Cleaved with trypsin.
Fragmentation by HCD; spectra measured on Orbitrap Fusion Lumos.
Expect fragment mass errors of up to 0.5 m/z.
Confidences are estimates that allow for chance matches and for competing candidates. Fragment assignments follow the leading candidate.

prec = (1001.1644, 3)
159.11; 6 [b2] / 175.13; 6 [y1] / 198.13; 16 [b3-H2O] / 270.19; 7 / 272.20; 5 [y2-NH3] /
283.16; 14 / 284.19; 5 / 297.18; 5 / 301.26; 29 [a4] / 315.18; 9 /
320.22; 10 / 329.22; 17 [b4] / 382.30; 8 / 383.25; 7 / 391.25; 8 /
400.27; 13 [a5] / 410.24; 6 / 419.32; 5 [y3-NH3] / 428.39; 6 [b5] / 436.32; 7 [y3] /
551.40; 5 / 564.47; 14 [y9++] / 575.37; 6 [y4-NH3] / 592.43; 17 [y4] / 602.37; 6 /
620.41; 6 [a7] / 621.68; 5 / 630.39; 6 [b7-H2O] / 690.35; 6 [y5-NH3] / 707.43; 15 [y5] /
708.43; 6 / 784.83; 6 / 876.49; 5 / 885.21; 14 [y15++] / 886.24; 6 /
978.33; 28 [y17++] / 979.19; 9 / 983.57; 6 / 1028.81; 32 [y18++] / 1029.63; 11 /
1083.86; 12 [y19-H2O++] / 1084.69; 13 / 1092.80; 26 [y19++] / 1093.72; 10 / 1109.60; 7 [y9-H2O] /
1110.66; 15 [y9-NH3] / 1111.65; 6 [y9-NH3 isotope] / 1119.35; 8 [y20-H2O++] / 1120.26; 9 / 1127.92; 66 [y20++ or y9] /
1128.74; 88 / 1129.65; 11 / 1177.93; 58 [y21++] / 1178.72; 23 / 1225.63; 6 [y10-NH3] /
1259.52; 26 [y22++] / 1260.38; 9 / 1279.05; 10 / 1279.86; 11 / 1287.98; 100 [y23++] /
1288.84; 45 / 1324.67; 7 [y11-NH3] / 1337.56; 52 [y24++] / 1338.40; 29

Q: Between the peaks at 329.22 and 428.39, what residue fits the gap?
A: The gap equals 99.17 and corresponds to valine (V), which has a residue mass of 99.07.

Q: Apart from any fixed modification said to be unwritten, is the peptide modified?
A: None to report.

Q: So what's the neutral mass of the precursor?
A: Multiplying (m/z − 1.00728) by 3 gives a neutral mass of 3000.471 Da.

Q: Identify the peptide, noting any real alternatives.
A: GTGIVGYVAQTGETVNIVDAYADDRFNR
Confidence: very strong, 99%

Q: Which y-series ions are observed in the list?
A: y1, y3, y4, y5, y9, y15, y17, y18, y19, y21, y22, y23 and y24.

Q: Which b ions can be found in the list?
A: b2, b4 and b5.